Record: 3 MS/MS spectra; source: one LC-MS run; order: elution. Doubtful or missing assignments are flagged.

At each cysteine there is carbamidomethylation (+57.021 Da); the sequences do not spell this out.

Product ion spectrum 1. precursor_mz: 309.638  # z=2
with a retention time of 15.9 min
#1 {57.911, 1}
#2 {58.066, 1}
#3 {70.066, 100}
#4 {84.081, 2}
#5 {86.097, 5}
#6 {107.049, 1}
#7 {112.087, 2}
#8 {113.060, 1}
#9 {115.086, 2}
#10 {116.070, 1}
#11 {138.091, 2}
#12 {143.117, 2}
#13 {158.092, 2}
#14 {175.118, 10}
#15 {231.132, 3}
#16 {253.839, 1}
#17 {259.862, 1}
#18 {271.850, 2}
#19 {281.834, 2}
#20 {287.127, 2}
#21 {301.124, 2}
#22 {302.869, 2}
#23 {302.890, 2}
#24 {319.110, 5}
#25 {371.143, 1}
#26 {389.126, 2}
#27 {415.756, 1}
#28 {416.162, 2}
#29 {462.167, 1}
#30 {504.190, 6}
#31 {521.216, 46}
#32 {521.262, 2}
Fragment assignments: -
Peptide: unknown

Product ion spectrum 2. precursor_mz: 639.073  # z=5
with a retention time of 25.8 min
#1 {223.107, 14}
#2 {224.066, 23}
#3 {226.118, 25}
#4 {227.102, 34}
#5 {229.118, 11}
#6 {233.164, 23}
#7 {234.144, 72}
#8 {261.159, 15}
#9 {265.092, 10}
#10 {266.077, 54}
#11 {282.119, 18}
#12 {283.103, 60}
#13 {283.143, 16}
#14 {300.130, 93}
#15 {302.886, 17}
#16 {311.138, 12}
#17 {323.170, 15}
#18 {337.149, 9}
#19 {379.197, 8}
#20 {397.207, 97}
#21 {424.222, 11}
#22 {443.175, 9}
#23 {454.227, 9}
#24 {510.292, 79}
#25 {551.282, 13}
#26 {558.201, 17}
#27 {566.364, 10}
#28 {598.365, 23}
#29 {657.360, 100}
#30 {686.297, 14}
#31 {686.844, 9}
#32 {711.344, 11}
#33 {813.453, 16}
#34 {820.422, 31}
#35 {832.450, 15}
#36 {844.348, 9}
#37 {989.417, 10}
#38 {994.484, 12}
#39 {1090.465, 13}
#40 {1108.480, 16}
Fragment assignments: -
Peptide: no confident match

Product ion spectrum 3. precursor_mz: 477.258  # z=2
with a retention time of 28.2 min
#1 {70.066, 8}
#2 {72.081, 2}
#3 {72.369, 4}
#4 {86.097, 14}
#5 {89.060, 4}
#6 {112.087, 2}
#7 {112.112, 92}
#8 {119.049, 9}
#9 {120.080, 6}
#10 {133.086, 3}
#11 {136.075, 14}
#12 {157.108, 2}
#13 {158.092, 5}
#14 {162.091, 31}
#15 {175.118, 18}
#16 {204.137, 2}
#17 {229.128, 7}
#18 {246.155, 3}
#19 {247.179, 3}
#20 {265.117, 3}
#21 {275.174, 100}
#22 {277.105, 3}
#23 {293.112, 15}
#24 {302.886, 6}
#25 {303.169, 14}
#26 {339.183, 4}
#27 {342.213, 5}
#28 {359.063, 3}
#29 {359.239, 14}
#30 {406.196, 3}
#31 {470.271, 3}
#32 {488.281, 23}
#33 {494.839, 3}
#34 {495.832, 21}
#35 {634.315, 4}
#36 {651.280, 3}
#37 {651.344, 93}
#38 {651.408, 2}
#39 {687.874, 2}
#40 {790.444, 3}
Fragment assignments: -
Peptide: unknown

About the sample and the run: Organism(s): Mus musculus. Sample details: treatment: anti-MCCA antibody pull-down. Proteolysis was carried out with trypsin. Setup: Q Exactive, HCD.